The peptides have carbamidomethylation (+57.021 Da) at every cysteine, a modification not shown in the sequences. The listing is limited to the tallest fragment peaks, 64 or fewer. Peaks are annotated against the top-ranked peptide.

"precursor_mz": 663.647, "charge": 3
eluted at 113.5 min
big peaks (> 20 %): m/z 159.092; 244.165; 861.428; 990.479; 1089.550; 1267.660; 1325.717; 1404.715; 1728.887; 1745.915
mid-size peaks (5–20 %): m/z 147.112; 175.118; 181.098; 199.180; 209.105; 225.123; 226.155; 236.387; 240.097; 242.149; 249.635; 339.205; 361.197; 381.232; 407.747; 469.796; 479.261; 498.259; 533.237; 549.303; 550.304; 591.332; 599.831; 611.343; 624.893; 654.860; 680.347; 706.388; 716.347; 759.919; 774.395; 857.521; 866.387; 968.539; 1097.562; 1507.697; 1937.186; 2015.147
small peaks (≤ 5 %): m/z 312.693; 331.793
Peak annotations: y1 175.118, y2 361.197, y3 498.259, y3++ 249.635, y4 611.343, y5 774.395, y6 861.428, y7 990.479, y8 1089.550, b2 242.149, b2-NH3 225.123, Imm-W 159.092
Hits:
1. LQQDDNWVESYLHWR, secure
Formula: C90H125N25O27; Calculated mass: 1987.9177 Da; Matched intensity: 35%; Bonds covered: 9 of 14; Stretches of unproven order: L1-Q2, Q3-W7

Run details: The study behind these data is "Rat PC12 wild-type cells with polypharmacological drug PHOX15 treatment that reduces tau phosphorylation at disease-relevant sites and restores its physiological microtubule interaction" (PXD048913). The sample derives from Rattus norvegicus. Proteolysis: trypsin. The instrument in this experiment was Q Exactive.